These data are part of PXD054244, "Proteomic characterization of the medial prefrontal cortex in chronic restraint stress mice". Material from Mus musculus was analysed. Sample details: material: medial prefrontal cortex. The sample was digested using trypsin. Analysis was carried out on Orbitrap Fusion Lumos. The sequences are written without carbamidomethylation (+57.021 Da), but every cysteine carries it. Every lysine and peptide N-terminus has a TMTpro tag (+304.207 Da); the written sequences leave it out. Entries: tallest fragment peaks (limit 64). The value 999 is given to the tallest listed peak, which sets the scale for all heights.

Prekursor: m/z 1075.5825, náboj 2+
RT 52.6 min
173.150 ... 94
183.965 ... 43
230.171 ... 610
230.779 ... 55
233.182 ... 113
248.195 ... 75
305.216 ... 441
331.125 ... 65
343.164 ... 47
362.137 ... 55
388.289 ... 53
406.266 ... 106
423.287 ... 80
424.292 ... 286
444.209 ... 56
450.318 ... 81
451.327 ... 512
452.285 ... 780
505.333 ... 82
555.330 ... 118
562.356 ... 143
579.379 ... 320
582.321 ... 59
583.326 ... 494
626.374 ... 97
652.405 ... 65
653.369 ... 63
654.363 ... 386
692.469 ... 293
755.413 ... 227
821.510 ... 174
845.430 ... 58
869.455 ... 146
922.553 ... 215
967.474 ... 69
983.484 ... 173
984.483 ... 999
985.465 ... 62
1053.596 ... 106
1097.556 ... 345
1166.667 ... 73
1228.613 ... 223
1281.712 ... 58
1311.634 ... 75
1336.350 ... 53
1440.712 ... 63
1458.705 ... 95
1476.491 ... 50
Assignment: FMATNDLMTELQK - 99%
Modifications: only the fixed ones
Share of listed intensity explained: 76%
Bonds covered: 12 of 12
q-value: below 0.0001
From protein: Cullin-associated NEDD8-dissociated protein 1 (Cand1, Q6ZQ38)
Taxon: Mus musculus
Neutral mass: 2149.150 Da
Order not fixed by the main ion series: none
Peak labels:
| m/z | ion |
|---|---|
| 305.216 | tag ion |
| 331.125 | TND internal |
| 343.164 | NDL internal |
| 362.137 | MTE internal |
| 424.292 | a1 |
| 444.209 | TNDL internal |
| 451.327 | y1 |
| 452.285 | b1 |
| 555.330 | a2 |
| 562.356 | y2-NH3 |
| 579.379 | y2 |
| 583.326 | b2 |
| 626.374 | a3 |
| 654.363 | b3 |
| 692.469 | y3 |
| 755.413 | b4 |
| 821.510 | y4 |
| 869.455 | b5 |
| 922.553 | y5 |
| 984.483 | b6 |
| 1053.596 | y6 |
| 1097.556 | b7 |
| 1228.613 | b8 |
| 1281.712 | y8 |
| 1311.634 | b9-H2O |
| 1458.705 | b10 |